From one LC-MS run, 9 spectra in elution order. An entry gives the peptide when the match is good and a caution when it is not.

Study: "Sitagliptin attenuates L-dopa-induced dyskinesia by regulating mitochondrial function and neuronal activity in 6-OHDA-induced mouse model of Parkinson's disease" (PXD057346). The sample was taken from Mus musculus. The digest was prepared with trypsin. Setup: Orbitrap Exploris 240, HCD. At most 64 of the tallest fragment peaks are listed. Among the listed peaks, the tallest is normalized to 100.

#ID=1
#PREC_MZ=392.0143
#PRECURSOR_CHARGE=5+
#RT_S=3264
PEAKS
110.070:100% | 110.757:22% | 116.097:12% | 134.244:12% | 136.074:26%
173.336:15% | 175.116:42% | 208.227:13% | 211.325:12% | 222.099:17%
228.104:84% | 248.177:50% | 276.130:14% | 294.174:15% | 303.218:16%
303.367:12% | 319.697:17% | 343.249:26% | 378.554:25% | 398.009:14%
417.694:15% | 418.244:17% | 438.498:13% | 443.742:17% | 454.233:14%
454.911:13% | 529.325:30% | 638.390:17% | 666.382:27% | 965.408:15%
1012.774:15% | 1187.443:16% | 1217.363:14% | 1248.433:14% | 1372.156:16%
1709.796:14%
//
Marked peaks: -
Best match: unidentified

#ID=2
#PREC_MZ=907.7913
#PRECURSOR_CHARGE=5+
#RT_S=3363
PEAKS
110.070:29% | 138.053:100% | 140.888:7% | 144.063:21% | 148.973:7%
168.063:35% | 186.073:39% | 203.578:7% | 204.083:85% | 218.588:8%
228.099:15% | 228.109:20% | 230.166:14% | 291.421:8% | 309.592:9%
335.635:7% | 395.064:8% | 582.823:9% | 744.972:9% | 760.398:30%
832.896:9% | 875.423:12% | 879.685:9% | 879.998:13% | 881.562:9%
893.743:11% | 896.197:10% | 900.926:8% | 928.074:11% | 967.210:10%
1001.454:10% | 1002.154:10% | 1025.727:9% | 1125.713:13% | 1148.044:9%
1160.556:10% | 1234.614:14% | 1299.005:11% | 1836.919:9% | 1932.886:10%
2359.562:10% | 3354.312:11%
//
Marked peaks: -
Best match: no reliable match

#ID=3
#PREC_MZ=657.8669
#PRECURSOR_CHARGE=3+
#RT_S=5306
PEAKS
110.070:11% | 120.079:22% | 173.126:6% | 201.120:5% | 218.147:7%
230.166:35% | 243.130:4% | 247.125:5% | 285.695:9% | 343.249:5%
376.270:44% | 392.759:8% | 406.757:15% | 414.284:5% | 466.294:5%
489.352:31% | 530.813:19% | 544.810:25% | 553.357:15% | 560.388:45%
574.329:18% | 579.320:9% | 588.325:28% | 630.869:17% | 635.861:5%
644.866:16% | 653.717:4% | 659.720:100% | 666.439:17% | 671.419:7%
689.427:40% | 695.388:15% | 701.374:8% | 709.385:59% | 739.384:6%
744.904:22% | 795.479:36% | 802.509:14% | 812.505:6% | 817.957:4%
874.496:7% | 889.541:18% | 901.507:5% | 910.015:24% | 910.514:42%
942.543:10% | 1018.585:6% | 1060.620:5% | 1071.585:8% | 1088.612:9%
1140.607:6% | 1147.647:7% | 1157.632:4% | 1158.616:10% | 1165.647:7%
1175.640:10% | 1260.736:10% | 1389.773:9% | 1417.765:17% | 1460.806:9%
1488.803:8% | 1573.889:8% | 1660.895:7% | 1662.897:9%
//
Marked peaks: -
Best match: unknown

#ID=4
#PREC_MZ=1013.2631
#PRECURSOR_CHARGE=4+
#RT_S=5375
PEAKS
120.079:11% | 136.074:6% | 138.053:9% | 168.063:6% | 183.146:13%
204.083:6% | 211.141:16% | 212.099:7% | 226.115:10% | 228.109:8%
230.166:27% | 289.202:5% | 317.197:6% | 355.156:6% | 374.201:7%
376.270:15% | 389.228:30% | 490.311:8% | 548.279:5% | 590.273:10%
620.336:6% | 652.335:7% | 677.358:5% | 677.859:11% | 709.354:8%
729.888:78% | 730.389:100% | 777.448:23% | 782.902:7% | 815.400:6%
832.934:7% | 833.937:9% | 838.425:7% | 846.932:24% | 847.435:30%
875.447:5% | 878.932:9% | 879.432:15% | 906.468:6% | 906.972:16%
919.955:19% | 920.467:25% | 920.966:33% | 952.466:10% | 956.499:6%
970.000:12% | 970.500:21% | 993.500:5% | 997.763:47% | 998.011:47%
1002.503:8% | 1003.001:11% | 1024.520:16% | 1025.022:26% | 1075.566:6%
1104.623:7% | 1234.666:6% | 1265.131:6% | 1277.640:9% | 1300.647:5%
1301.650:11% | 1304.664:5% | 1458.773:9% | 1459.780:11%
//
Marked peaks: imm. F 120.079; imm. Y 136.074; intact tag 230.166; a1 289.202; b1 317.197; PQE internal 355.156; PLY internal 374.201; y1 376.270; y4++ 389.228; y2 490.311; b4 548.279; PLYTD internal 590.273; b10++ 652.335; b11++ 709.354; y10++ 729.888; y10++ M+1 730.389; y4 777.448; y5-NH3 875.447; b14++ 878.932; b14++ M+1 879.432; b15++ 952.466; y15++ 1024.520; y15++ M+1 1025.022; y7 1104.623; y10 1458.773; y10 M+1 1459.780
Best match: (tmt)-SSSGM(ox)PIRIENPNQFVPLYTDPQEVLDMRNK(tmt)
Reliability: probable
Mass error: -12.9 ppm; Protein match: Beta-adducin (Add2, Q9QYB8)

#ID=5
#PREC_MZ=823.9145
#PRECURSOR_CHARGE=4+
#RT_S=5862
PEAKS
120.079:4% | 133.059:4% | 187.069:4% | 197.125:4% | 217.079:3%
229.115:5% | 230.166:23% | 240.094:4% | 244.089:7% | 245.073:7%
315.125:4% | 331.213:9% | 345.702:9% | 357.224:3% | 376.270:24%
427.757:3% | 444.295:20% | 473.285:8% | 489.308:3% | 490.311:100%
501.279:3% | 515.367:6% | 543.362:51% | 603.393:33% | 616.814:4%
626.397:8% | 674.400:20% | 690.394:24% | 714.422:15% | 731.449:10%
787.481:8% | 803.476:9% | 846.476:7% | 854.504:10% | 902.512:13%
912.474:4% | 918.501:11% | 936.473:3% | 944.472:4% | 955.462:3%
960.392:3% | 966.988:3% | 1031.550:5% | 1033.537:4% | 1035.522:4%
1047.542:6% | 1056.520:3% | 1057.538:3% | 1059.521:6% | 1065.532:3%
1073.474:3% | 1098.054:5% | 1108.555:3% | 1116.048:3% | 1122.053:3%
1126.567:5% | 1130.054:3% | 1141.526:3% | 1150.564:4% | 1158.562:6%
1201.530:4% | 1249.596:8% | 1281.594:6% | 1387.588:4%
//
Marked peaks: GE internal 187.069; DE-CO internal 217.079; LD internal 229.115; intact tag 230.166; DQ internal 244.089; DE internal 245.073; EQG internal 315.125; b1 331.213; y1 376.270; b2 444.295; y2-NH3 473.285; y2 490.311; a3 515.367; b3 543.362; y3 603.393; b4-CH4SO 626.397; b4 690.394; y4-NH3 714.422; y4 731.449; b5 803.476; y5 846.476; b6-CH4SO 854.504; b6 918.501; b14++ 944.472; b7 1047.542; b16-H2O++ 1056.520; y16++ 1059.521; b16++ 1065.532; b17++ 1130.054; b18++ 1158.562; b20++ 1281.594
Best match: (tmt)-TLVM(ox)LDEQGEQLERIEEGMDQINK(tmt)
Reliability: confident
Mass error: -13.5 ppm; Protein match: Synaptosomal-associated protein 25 (Snap25, P60879)

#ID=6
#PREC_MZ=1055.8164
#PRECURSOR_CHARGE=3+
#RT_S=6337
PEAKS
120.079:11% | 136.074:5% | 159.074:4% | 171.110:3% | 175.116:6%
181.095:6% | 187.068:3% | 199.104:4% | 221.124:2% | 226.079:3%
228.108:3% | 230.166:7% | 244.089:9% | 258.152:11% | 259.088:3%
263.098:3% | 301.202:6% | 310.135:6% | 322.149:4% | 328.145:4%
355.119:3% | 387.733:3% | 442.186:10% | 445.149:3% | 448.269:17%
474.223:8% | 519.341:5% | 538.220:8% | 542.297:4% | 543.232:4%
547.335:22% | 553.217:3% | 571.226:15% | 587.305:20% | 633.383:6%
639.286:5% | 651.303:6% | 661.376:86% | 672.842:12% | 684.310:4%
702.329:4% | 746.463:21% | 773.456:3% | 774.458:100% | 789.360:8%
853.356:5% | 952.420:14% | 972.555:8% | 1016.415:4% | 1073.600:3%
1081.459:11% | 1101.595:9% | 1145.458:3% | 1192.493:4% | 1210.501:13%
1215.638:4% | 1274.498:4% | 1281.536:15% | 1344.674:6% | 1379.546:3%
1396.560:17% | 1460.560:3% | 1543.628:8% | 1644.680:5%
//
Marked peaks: -
Best match: no reliable match

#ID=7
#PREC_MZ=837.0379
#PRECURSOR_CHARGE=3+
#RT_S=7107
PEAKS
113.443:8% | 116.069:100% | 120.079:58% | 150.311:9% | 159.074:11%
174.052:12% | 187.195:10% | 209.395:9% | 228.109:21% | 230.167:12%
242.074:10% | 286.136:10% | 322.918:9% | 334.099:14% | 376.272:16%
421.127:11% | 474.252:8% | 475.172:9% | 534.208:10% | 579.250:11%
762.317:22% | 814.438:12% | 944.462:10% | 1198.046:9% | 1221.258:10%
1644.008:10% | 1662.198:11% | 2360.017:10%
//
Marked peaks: -
Best match: no reliable match

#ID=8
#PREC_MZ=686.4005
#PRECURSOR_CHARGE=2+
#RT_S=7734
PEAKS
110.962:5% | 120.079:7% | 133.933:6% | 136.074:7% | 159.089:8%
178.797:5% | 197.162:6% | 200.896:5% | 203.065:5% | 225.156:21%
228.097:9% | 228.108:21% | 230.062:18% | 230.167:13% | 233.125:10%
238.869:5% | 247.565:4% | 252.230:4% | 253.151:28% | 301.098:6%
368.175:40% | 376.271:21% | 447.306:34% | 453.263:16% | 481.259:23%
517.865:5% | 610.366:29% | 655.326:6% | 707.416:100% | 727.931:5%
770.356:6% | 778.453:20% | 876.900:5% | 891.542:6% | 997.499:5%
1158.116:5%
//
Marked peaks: -
Best match: unidentified

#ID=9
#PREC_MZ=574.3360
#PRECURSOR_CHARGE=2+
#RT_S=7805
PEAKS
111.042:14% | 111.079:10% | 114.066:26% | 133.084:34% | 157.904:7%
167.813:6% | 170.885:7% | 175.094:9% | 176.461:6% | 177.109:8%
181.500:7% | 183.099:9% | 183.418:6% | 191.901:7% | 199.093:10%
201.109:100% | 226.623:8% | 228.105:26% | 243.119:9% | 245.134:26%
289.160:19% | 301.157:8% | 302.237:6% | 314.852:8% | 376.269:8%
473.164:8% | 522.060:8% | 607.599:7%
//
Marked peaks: -
Best match: unassigned